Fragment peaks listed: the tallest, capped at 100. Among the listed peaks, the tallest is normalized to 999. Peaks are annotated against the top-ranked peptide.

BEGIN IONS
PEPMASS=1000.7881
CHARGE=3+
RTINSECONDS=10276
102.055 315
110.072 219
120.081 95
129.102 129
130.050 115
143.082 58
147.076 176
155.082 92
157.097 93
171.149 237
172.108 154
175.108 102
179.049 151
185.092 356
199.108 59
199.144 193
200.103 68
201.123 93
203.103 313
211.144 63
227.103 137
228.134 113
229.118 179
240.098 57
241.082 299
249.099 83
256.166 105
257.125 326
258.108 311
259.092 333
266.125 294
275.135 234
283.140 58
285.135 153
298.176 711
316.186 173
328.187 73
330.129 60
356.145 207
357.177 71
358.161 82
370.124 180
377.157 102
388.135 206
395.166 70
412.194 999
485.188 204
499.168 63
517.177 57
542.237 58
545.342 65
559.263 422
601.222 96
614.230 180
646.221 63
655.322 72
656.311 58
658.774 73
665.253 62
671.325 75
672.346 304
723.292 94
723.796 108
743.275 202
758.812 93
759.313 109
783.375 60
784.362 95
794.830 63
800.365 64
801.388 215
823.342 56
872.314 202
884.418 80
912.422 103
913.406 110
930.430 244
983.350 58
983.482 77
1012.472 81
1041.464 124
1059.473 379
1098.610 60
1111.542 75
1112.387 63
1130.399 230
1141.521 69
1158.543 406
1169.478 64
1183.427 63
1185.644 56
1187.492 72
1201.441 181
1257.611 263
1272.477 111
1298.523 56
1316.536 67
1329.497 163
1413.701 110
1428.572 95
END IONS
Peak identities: 147.076 [y1+], 275.135 [y2+], 412.194 [y3+], 559.263 [y4+], 672.346 [y5+], 801.388 [y6+], 930.430 [y7+], 1059.473 [y8+], 1158.543 [y9+], 1257.611 [y10+], 1413.701 [y12+], 203.103 [b2+], 316.186 [b3+], 671.325 [b6+], 800.365 [b7+], 1187.492 [b10+], 1316.536 [b11+], 130.050 [y1-NH3+], 257.125 [y2-H2O+], 258.108 [y2-NH3+], 395.166 [y3-NH3+], 542.237 [y4-NH3+], 655.322 [y5-NH3+], 783.375 [y6-H2O+], 784.362 [y6-NH3+], 912.422 [y7-H2O+], 913.406 [y7-NH3+], 1041.464 [y8-H2O+], 1141.521 [y9-NH3+], 185.092 [b2-H2O+], 298.176 [b3-H2O+], 1169.478 [b10-H2O+], 1298.523 [b11-H2O+], 175.108 [a2+], 129.102 [internal GV-CO], 143.082 [internal AA], 157.097 [internal GV], 171.149 [internal VV-CO], 199.108 [internal PE-CO], 199.144 [internal VV], 200.103 [internal AAG], 201.123 [internal VE-CO], 211.144 [internal IP], 227.103 [internal PE], 228.134 [internal AGV], 229.118 [internal VE], 241.082 [internal EE-H2O], 256.166 [internal GVV], 259.092 [internal EE], 266.125 [internal HQ], 285.135 [internal FH], 328.187 [internal VVE], 330.129 [internal EEA], 356.145 [internal PEE], 358.161 [internal VEE], 370.124 [internal EEE-H2O], 388.135 [internal EEE], 485.188 [internal PEEE], 517.177 [internal EEEE], 614.230 [internal PEEEE], 743.275 [internal PEEEEE], 102.055 [imm. E], 110.072 [imm. H], 120.081 [imm. F]
Top candidate: TTIPEEEEEEEEAAGVVVEEELFHQQ - 0.99
Modified residues: none; Molecular formula: C128H194N30O53; Explained intensity: 78%; Cleavages seen: 17 of 25; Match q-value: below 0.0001; Taxon: Homo sapiens; Observed mass: 2999.342 Da

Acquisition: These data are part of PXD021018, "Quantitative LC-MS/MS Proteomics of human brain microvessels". The sample derives from Homo sapiens. Peptides were generated by digestion with trypsin. Spectra were acquired by HCD fragmentation; the instrument was Q Exactive HF.